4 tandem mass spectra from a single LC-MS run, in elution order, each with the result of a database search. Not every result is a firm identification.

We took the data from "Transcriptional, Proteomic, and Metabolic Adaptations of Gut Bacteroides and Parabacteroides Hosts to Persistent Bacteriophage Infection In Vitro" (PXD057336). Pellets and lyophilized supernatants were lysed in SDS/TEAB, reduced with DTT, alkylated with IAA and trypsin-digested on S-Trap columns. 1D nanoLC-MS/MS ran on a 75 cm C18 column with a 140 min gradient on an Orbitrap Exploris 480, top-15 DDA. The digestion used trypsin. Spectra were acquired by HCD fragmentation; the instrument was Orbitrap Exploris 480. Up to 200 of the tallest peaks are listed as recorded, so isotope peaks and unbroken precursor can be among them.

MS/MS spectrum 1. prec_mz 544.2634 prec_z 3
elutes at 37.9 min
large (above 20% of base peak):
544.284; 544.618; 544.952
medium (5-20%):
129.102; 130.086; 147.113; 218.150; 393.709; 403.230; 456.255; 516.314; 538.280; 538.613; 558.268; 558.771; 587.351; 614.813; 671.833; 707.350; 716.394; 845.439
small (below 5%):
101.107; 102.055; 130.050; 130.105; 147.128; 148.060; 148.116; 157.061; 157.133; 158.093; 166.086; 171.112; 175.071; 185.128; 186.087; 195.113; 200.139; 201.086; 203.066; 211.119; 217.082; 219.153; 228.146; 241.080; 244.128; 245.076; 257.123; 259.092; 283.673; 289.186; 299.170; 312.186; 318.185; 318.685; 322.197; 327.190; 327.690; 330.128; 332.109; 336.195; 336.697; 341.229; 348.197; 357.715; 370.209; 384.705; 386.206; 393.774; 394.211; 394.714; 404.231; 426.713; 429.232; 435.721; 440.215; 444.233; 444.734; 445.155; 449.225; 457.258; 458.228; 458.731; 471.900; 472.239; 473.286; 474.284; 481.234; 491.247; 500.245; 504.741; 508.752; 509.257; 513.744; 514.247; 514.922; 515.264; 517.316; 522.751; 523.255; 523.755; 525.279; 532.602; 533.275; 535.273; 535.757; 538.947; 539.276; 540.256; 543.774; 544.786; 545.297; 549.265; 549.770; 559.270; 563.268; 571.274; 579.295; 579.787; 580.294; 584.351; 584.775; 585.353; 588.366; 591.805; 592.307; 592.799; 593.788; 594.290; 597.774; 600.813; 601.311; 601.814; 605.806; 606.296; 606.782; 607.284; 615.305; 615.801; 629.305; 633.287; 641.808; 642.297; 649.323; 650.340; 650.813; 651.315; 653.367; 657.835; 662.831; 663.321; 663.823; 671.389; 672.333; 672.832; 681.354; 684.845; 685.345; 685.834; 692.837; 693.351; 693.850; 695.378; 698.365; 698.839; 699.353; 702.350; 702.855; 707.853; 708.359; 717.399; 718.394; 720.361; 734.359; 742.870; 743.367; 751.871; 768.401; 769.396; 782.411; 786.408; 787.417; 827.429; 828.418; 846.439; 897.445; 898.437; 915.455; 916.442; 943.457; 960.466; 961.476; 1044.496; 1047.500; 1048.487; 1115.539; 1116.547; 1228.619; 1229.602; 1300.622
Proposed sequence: none found
A peptide near this m/z would explain some peaks: ARLDKSDEEAINAAK (3+), giving 147.11: y(1) | 218.15: y(2) | 228.15: b(2) | 289.19: y(3) | 341.23: b(3) | 403.23: y(4) | 456.26: b(4) | 516.31: y(5) | 584.35: b(5) | 587.35: y(6) | 716.39: y(7) | 786.41: b(7) | 845.44: y(8) | 915.46: b(8) | 960.47: y(9) | 1044.50: b(9) | 1047.50: y(10) | 1115.54: b(10) | 1228.62: b(11)

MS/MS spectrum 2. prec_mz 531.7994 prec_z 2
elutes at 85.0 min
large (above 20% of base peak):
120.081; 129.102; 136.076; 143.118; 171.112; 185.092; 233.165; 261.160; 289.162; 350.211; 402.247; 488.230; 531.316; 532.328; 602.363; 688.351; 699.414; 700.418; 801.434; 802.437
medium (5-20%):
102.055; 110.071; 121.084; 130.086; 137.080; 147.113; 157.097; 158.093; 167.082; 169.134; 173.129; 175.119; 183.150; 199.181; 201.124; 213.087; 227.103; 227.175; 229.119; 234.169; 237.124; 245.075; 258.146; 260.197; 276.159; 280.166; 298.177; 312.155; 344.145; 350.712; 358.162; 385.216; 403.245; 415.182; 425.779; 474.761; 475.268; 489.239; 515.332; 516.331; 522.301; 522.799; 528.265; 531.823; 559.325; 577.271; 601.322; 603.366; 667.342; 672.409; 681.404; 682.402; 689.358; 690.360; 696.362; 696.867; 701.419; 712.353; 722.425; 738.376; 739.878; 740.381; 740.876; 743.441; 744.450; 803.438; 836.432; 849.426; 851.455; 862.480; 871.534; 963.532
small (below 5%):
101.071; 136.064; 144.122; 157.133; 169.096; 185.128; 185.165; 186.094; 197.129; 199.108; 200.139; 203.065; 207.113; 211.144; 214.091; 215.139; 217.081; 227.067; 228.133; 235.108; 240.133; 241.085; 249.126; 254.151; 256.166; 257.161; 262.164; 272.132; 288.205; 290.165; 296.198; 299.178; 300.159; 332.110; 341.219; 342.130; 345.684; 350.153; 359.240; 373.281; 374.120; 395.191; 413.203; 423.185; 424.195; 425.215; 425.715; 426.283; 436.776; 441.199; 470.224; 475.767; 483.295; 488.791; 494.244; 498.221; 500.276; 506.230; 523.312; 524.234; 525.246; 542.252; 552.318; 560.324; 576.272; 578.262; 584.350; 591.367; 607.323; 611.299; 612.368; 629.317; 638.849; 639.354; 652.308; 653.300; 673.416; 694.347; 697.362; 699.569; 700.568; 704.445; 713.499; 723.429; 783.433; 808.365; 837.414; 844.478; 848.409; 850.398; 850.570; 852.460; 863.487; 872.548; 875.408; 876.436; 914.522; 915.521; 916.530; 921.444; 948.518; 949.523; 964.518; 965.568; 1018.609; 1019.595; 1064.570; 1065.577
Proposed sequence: FLLSLPDEK isolated at M+1 (0.90)
Elemental formula: C50H80N10O15
Fragment matches: 147.11: y(1) | 276.16: y(2) | 488.23: y(4) | 601.32: y(5) | 688.35: y(6) | 801.43: y(7) | 914.52: y(8) | 261.16: b(2) | 129.10: y(1)-H2O | 130.09: y(1)-NH3 | 258.15: y(2)-H2O | 470.22: y(4)-H2O | 783.43: y(7)-H2O | 233.17: a(2) | 280.17: int SLP-H2O | 298.18: int SLP | 342.13: int PDE | 413.20: int SLPD | 102.06: imm E | 120.08: imm F | 121.08: imm F 13C | 234.17: a(2) 13C | 262.16: b(2) 13C | 299.18: int SLP 13C | 689.36: y(6) 13C | 690.36: y(6) 13C2 | 802.44: y(7) 13C | 803.44: y(7) 13C2 | 915.52: y(8) 13C | 916.53: y(8) 13C2
Probably mixed in: LSDEEFKAIAEAIR (3+), giving 175.12: y(1) | 201.12: b(2) | 288.21: y(2) | 359.24: y(3) | 672.41: y(6) | 743.44: y(7) | 871.53: y(8) | 1018.61: y(9)

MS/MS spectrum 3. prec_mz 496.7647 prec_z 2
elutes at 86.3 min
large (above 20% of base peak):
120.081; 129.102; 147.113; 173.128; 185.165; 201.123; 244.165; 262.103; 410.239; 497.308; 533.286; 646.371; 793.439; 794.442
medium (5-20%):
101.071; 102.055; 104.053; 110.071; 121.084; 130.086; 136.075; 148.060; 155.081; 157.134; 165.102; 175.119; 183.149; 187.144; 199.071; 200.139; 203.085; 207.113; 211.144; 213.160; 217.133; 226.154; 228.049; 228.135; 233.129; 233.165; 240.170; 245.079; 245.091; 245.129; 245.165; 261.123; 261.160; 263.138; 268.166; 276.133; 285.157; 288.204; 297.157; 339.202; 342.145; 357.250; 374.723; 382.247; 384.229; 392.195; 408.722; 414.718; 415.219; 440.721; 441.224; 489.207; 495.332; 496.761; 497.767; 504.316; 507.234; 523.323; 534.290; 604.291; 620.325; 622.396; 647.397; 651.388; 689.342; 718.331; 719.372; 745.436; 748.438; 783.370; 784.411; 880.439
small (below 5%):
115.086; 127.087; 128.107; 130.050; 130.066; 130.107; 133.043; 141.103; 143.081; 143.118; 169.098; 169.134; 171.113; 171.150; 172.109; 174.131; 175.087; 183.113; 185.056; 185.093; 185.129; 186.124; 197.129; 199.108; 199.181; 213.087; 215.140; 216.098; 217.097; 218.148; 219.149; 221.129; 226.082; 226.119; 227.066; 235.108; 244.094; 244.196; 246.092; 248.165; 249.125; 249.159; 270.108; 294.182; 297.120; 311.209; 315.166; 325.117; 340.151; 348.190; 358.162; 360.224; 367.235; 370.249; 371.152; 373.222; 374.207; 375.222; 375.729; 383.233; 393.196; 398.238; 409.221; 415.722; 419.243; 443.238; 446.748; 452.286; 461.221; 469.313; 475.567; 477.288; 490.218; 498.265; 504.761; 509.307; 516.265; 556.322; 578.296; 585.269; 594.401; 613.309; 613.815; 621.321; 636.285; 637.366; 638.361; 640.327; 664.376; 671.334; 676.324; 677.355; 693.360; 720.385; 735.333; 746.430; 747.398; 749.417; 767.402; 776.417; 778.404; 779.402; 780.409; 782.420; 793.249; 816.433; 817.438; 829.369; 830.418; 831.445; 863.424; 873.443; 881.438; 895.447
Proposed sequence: unassigned

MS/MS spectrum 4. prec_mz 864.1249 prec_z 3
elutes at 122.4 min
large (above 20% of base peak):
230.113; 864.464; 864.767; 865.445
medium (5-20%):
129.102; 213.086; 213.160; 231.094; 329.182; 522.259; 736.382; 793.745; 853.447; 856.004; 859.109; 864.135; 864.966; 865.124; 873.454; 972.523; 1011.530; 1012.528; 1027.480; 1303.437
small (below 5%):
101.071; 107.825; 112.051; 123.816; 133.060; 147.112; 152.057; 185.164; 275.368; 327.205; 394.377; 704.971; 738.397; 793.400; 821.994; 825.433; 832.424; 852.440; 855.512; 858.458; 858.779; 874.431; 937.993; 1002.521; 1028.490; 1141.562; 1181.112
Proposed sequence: unidentified